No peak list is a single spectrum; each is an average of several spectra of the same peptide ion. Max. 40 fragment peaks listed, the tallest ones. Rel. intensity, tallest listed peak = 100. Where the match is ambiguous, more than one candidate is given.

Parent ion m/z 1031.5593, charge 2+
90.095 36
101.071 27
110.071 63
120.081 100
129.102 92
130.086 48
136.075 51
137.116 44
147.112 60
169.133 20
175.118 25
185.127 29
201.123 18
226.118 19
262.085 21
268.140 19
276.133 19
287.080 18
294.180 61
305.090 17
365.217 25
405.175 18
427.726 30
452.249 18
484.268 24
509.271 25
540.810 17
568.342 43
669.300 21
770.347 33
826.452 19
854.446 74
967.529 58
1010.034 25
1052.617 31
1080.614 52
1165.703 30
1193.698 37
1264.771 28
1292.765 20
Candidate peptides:
  QRVLNNEIILVTC[Carbamidomethyl]GSAFK | secure
Modifications: carbamidomethylation on C13 | Monoisotopic mass: 2061.1041 Da | Explained intensity: 69% | Bond coverage: 11 of 17 | Residues whose order the peaks leave open: Q1-E7
Annotation: 120.081 = F immonium, 129.102 = y1-H2O, 854.446 = b7, 294.180 = y2, 147.112 = y1, 967.529 = b8, 1080.614 = b9, 130.086 = y1-NH3, 1193.698 = b10, 770.347 = y7, 1052.617 = a9, 1165.703 = a10, 1264.771 = a11, 101.071 = a1, 509.271 = y5, 365.217 = y3, 262.085 = TC[Carbamidomethyl] internal, 669.300 = y6, 1292.765 = b11, 826.452 = a7, 268.140 = b2-NH3, 201.123 = VT internal, 452.249 = y4, 287.080 = C[Carbamidomethyl]GS-H2O internal, 540.810 = b9 2+, 305.090 = C[Carbamidomethyl]GS internal

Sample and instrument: Species sampled: Escherichia coli. Fragmentation method: HCD.